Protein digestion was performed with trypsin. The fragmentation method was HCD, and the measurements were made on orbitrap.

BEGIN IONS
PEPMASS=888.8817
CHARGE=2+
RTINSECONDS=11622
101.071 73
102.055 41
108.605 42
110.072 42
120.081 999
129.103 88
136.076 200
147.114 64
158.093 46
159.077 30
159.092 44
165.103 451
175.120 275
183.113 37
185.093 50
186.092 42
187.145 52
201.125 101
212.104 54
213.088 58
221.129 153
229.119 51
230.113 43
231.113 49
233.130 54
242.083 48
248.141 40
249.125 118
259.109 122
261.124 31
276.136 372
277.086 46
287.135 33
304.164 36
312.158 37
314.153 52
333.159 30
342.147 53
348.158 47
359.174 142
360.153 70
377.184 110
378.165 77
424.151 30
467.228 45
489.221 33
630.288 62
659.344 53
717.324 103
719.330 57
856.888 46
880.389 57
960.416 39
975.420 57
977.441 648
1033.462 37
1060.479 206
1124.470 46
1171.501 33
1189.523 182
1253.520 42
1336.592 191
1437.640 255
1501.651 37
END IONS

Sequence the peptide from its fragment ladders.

In neutral form, the 2+ precursor at m/z 888.8817 has a mass of 1775.749 Da.

y ions read from the C-terminal end; the starting point is water plus a proton (19.018):
y1 175.120: +156.102 = R
y2 304.164: +129.044 = E
y3 467.228: +163.064 = Y
y4 630.288: +163.060 = Y
y5 717.324: +87.036 = S
y6 880.389: +163.065 = Y
y7 977.441: +97.052 = P
y8 1124.470: +147.029 = M(+15.99)
y9 1253.520: +129.050 = E
y11 1501.651: +248.131 = possibly F + T (order not shown)
What is left from the last y ion to MH+: 275.11 = possibly M(+15.99) + Q (order not shown)

The b series is read from the N-terminus and starts from a proton (1.007):
b2 276.136: +275.129 = possibly F + Q, or K + M(+15.99) (order not shown)
b3 377.184: +101.048 = T

The complement of y 1253.520 lies 147.06 from b 377.184: F

Partial sequence: [gap 275.129]TFEM[Oxidation]PYSYYER.

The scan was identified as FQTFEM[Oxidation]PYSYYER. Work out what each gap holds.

- FQ: calculated 275.127, observed 275.129
Peptide mass: 1775.750 Da (calculated).

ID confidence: almost certain, 99%
Peak annotations: 175.120 (y1); 304.164 (y2); 467.228 (y3); 630.288 (y4); 717.324 (y5); 880.389 (y6); 977.441 (y7); 489.221 (y7^2); 1124.470 (y8); 1253.520 (y9); 1501.651 (y11); 276.136 (b2); 377.184 (b3); 158.093 (y1-NH3); 287.135 (y2-NH3); 960.416 (y7-NH3); 1060.479 (y8-CH4SO); 1189.523 (y9-CH4SO); 1336.592 (y10-CH4SO); 1437.640 (y11-CH4SO); 259.109 (b2-NH3); 359.174 (b3-H2O); 360.153 (b3-NH3); 248.141 (a2); 856.888 (p-CH4SO^2); 212.104 (QT-H2O internal); 221.129 (TF-CO internal); 230.113 (QT internal); 231.113 (TF-H2O internal); 233.130 (PY-CO internal); 249.125 (TF internal); 261.124 (PY internal); 277.086 (EM[Oxidation] internal); 348.158 (PYS internal); 378.165 (TFE internal); 101.071 (immonium Q); 102.055 (immonium E); 120.081 (immonium F); 136.076 (immonium Y)